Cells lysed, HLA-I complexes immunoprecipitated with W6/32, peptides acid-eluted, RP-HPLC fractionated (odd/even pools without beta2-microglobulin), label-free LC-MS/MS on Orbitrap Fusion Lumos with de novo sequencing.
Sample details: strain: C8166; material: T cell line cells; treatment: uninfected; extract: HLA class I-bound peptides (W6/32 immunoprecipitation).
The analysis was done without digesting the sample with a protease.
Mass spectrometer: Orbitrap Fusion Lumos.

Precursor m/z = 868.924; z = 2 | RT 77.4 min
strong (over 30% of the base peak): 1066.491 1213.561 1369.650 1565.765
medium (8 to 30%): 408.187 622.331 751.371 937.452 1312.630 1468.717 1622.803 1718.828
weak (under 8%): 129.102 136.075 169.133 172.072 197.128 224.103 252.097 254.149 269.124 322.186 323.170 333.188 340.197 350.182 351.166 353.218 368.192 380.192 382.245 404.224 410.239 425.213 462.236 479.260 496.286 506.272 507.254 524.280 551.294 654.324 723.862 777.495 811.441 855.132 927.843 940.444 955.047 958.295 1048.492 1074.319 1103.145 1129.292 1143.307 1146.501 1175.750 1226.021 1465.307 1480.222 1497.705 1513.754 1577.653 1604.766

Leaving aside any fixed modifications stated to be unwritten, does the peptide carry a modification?
No modifications to list.

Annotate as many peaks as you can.
333.188 y3 | 404.224 y4 | 551.294 y5 | 622.331 y6 | 751.371 y7 | 937.452 y8 | 1066.491 y9 | 1213.561 y10 | 1312.630 y11 | 1369.650 y12 | 1468.717 y13 | 1565.765 y14 | 1622.803 y15 | 172.072 b2 | 269.124 b3 | 368.192 b4 | 425.213 b5 | 524.280 b6 | 1048.492 y9-H2O | 252.097 b3-NH3 | 350.182 b4-H2O | 351.166 b4-NH3 | 408.187 b5-NH3 | 506.272 b6-H2O | 507.254 b6-NH3 | 654.324 b7-NH3 | 340.197 a4 | 496.286 a6 | 169.133 int(PV-CO) | 197.128 int(PV) | 254.149 int(GPV) | 353.218 int(PVGV)

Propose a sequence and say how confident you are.
NGPVGVFEWEAFARGT - 99%

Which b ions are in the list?
b2, b3, b4, b5 and b6.

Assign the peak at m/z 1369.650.
m/z 1369.650 is y12: the last 12 residues (GVFEWEAFARGT), charge 1+.

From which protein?
Phosphoglycerate kinase 1 (PGK1, P00558), residues 337 to 352.

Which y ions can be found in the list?
y3, y4, y5, y6, y7, y8, y9, y10, y11, y12, y13, y14 and y15.